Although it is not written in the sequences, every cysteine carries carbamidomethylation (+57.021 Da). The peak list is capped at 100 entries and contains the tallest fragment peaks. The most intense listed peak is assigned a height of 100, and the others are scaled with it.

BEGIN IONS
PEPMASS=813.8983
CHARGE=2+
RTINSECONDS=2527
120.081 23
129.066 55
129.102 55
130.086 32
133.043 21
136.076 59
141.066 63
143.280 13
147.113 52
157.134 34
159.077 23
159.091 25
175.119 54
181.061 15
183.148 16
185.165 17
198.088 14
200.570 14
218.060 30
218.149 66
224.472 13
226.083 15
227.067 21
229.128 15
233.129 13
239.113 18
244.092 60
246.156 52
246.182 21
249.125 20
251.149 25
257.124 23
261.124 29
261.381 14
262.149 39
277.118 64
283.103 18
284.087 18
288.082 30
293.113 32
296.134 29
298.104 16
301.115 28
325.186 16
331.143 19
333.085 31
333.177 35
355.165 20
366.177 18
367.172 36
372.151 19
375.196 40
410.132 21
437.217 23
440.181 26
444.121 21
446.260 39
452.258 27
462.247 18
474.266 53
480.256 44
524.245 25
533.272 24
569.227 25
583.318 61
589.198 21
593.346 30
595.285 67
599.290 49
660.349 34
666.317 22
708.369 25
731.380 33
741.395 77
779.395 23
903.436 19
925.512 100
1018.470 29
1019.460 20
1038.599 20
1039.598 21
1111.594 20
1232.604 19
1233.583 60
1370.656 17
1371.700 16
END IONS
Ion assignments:
y1 147.113
y2 218.149
y3 333.177
y4 446.260
y5 583.318
y7 741.395
y9 925.512
y10 1038.599
y13 1370.656
b2 129.066
b3 257.124
b4 372.151
b6 589.198
y1-H2O 129.102
y1-NH3 130.086
b3-H2O 239.113
a3 229.128
internal GTH 296.134
internal QN[Deamidated]G 301.115
internal GCI 331.143
internal N[Deamidated]GC 333.085
internal HLD 366.177
internal AGTH 367.172
internal HLDA 437.217
imm(C(cam)) 133.043
y10 13C 1039.598
Top candidate: GAQN[Deamidated]GCIIAGTHLDAK [99%]
PTMs: deamidation on N4 | Monoisotopic mass: 1625.7832 Da | Precursor error: -0.7 ppm | Matched intensity: 35% | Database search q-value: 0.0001 | Protein's organism: Proteus mirabilis

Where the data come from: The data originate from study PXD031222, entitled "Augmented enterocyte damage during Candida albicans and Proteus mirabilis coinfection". The study covers Candida albicans and Proteus mirabilis HI4320. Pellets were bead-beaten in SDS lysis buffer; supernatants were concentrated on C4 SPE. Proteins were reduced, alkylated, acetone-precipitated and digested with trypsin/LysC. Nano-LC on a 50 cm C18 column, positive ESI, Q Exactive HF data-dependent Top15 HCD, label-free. Sample conditions: strain: HI4320; medium: KBM cell culture medium; treatment: none (unconditioned medium); time: 5 h. The peptides result from digestion with trypsin. These spectra were measured on Q Exactive HF.